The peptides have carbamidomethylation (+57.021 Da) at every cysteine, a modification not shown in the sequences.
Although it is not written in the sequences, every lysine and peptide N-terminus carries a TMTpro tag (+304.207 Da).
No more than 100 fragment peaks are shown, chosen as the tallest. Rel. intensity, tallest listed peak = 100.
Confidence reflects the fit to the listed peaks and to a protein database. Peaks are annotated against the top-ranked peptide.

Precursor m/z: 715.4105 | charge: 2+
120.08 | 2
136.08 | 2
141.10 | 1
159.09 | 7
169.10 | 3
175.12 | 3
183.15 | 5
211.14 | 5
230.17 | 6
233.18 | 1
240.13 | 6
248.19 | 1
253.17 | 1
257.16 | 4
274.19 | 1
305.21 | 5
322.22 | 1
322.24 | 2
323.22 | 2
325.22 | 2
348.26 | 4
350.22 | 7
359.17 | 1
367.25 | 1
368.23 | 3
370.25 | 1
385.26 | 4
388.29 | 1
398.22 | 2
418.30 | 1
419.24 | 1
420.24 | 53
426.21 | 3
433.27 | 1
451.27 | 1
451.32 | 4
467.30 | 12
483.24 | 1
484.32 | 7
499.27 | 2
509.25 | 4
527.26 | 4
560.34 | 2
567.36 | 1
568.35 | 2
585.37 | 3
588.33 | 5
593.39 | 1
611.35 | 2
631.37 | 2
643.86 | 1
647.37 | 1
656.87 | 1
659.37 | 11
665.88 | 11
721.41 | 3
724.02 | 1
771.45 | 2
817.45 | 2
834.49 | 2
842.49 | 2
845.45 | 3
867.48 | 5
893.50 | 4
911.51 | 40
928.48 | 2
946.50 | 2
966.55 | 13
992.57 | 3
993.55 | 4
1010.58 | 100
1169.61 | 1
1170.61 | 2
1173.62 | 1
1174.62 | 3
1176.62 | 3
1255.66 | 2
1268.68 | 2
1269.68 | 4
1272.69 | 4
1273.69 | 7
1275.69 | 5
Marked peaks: internal-PA-CO at 141.10; immonium W at 159.09; internal-PA at 169.10; internal-PL-CO at 183.15; internal-PL at 211.14; internal-PAA at 240.13; y2-NH3 at 257.16; y2 at 274.19; cleaved tag at 305.21; internal-AWT at 359.17; internal-PLR at 367.25; y3-NH3 at 370.25; b1 at 420.24; internal-PAAW at 426.21; y4-NH3 at 467.30; y4 at 484.32; internal-PAAWT at 527.26; a3 at 560.34; y5-H2O at 567.36; y5-NH3 at 568.35; y5 at 585.37; b3 at 588.33; a4 at 631.37; b9++ at 656.87; b4 at 659.37; y6 at 771.45; a5 at 817.45; y7 at 842.49; b5 at 845.45; b6-H2O at 928.48; b6 at 946.50; y9-H2O at 992.57; y9-NH3 at 993.55; y9 at 1010.58
Best hit: DPAAWTPLRV (prob. 99%)
Molecular formula: C60[13C]7H105N15[15N]2O17
Monoisotopic mass: 1428.8050 Da
Intensity explained: 60%
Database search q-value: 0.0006
Protein match: Hyaluronan and proteoglycan link protein 4 (Hapln4, A0ABK0LGA2)
Protein positions: 500-509
Species: Rattus norvegicus

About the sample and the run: The biological source of the sample is Rattus norvegicus. Experimental condition: material: whole brain. The protease here was trypsin. Instrument and fragmentation method: Orbitrap Fusion, HCD.